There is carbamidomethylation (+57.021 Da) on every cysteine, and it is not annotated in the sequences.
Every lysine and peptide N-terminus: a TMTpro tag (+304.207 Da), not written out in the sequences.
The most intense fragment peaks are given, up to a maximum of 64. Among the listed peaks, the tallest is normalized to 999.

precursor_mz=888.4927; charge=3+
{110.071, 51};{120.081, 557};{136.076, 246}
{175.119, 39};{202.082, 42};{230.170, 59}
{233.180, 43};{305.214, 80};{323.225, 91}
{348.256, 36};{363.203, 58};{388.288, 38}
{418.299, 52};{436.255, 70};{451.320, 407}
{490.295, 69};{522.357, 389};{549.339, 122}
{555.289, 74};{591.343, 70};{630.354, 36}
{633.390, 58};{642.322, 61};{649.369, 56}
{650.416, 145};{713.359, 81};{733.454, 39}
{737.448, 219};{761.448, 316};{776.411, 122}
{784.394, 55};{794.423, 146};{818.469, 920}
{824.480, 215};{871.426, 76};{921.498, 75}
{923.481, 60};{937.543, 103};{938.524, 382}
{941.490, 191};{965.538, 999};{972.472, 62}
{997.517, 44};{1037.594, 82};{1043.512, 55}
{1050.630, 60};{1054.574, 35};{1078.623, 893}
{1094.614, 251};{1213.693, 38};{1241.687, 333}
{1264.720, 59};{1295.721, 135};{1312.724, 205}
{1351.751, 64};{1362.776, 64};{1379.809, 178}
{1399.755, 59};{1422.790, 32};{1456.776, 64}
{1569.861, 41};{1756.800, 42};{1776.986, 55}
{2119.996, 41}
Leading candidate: GQTGLGFLYASGLGVNSSQAK, probability 0.99
Modified residues: only the fixed ones
Elemental formula: C106[13C]14H193N27[15N]4O36
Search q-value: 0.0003
Observed mass: 2662.456 Da
Order taken from the database: G1-Q2, G4-L5
Ion assignments: immonium F (120.081); immonium Y (136.076); int(NS) (202.082); whole tag (305.214); y1 (451.320); b2 (490.295); y2 (522.357); b3 (591.343); b4-H2O (630.354); y3-NH3 (633.390); y3 (650.416); a5 (733.454); y4 (737.448); b5 (761.448); b6 (818.469); y5 (824.480); y6-NH3 (921.498); a7 (937.543); y6 (938.524); b7 (965.538); y7 (1037.594); a8 (1050.630); b8 (1078.623); y8 (1094.614); a9 (1213.693); b9 (1241.687); y10 (1264.720); b10 (1312.724); y11 (1351.751); b11 (1399.755); y12 (1422.790); b12 (1456.776); b13 (1569.861)

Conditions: The material is from Rattus norvegicus. Sample details: material: hippocampus; time: aged (70 weeks old at start); tmt mix: ethanol gavage and water gavage rats; fraction: 18. Protein digestion was performed with trypsin. Acquisition instrument: Q Exactive HF.